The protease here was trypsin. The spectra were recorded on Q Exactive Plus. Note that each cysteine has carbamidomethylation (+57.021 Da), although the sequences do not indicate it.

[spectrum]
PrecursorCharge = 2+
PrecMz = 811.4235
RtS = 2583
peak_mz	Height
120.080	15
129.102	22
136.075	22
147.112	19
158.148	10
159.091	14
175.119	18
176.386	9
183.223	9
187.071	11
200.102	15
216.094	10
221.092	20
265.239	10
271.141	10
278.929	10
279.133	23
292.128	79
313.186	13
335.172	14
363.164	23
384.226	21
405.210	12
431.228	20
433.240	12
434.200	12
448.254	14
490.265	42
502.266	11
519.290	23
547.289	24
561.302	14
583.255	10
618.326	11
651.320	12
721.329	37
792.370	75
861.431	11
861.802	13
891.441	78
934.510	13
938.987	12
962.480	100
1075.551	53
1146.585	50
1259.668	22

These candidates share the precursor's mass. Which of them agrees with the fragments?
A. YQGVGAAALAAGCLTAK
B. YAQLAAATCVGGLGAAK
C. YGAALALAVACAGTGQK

Candidate C. Looking at matched b and y ions, we get 2 for A, 7 for B and 15 for C.

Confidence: almost certain
Marked peaks:
  962.480 y10
  292.128 b3
  891.441 y9
  792.370 y8
  1075.551 y11
  1146.585 y12
  490.265 y5
  721.329 y7
  547.289 b6
  519.290 a6
  363.164 b4
  136.075 imm. Y
  129.102 y1-18
  1259.668 y13
  221.092 b2
  147.112 y1
  200.102 internal GAA
  561.302 y6
  335.172 a4
  313.186 internal GAAL
  433.240 y4